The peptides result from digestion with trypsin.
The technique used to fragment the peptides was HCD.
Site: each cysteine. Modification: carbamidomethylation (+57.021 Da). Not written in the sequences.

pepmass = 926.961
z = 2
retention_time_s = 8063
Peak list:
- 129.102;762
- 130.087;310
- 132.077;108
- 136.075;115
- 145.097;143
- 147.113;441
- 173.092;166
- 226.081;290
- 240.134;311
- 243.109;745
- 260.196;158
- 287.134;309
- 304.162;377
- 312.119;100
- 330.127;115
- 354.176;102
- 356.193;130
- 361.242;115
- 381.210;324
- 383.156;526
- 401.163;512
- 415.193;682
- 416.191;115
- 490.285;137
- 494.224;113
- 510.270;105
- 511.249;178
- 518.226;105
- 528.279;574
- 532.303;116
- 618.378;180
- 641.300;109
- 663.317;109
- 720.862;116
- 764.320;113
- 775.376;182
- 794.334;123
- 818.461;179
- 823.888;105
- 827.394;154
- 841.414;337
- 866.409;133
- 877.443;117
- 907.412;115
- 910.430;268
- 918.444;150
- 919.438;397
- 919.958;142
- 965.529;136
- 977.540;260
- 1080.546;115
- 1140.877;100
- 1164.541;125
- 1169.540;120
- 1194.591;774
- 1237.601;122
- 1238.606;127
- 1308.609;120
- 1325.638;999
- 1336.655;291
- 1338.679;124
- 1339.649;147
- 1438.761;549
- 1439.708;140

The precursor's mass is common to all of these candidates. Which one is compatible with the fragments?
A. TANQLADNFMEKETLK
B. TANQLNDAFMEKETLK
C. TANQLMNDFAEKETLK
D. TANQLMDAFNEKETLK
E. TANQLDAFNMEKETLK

C
How many b and y ions match? 11 for A, 11 for B, 15 for C, 12 for D and 11 for E.

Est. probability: 99%
Fragment assignments: 129.102 = y1-H2O | 130.087 = y1-NH3 | 145.097 = a2 | 147.113 = y1 | 173.092 = b2 | 243.109 = internal NQ | 260.196 = y2 | 287.134 = b3 | 356.193 = internal NQL | 361.242 = y3 | 415.193 = b4 | 490.285 = y4 | 510.270 = b5-H2O | 511.249 = b5-NH3 | 528.279 = b5 | 618.378 = y5 | 641.300 = b6-H2O | 663.317 = y11^2 | 775.376 = y13-NH3^2 | 818.461 = y7 | 918.444 = precursor-NH3^2 | 965.529 = y8 | 1080.546 = y9 | 1194.591 = y10 | 1308.609 = y11-NH3 | 1325.638 = y11